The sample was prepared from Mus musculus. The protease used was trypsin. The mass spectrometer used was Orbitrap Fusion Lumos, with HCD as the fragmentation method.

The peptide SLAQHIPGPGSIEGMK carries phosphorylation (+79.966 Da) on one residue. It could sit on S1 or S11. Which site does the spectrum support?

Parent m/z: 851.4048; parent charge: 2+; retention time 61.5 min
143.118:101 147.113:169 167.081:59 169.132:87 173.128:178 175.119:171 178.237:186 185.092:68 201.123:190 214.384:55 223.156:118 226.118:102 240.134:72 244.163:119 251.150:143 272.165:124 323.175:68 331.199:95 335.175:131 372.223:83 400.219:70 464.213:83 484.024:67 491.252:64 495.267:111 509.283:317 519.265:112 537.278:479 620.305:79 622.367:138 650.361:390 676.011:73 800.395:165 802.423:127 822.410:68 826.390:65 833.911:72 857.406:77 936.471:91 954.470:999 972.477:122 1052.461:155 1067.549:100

b2+ at 201.123, b5+ at 537.278 and b6+ at 650.361 will fit S11 but will not fit S1. The site is S11, that is, SLAQHIPGPGS[+79.9663]IEGMK.

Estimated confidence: 99%
Ion assignments: y1+ at 147.113 | y3+ at 335.175 | y4+ at 464.213 | b2+ at 201.123 | b4+ at 400.219 | b5+ at 537.278 | b6+ at 650.361 | y8-H3PO4+ at 800.395 | y10-H3PO4+ at 954.470 | y11-H3PO4+ at 1067.549 | b5-H2O+ at 519.265 | a2+ at 173.128 | a3+ at 244.163 | a4+ at 372.223 | a5+ at 509.283 | a6+ at 622.367 | precursor-H3PO4++ at 802.423 | int HI-CO at 223.156 | int HI at 251.150